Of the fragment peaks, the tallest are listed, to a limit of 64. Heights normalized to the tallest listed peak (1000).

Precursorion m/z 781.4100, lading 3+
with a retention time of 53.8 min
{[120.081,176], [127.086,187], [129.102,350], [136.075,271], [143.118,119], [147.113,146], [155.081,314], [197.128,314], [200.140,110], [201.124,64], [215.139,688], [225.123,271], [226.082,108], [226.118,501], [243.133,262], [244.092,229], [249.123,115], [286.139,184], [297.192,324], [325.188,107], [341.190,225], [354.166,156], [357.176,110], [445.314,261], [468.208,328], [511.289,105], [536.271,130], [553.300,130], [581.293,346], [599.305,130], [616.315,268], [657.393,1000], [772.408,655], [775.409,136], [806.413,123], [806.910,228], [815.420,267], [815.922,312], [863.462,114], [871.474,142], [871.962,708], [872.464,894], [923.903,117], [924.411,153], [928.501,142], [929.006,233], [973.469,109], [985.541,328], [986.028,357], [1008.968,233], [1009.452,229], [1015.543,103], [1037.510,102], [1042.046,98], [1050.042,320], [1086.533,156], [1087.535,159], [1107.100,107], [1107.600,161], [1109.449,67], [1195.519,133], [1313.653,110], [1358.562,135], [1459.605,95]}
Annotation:
129.102 y1-H2O
147.113 y1
215.139 a2
225.123 b2-H2O
226.082 int(EN-H2O)
243.133 b2
244.092 int(EN)
286.139 int(DGL)
354.166 b3-H2O
357.176 int(LEN)
445.314 y4
468.208 b4-H2O
511.289 int(PDGLK)
581.293 b5-H2O
599.305 b5
657.393 y6
806.413 y14-H2O^2
806.910 y14-NH3^2
815.420 y14^2
815.922 y14^2 M+1
871.962 y15^2
872.464 y15^2 M+1
928.501 y16^2
929.006 y16^2 M+1
1050.042 y18^2
Top hit: ELENIIQETEKELDPDGLKK selected as M+1 - 90%
Modifications: none | Elemental formula: C101H169N25O38 | Backbone bonds with an ion: 7 of 19 | Protein's organism: Homo sapiens | Stretches of unproven order: E1-L2, E3-N4, Q7-D14, P15-D16, G17-K19

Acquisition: Taxon: Homo sapiens. Digestion enzyme: trypsin. The fragmentation method was HCD.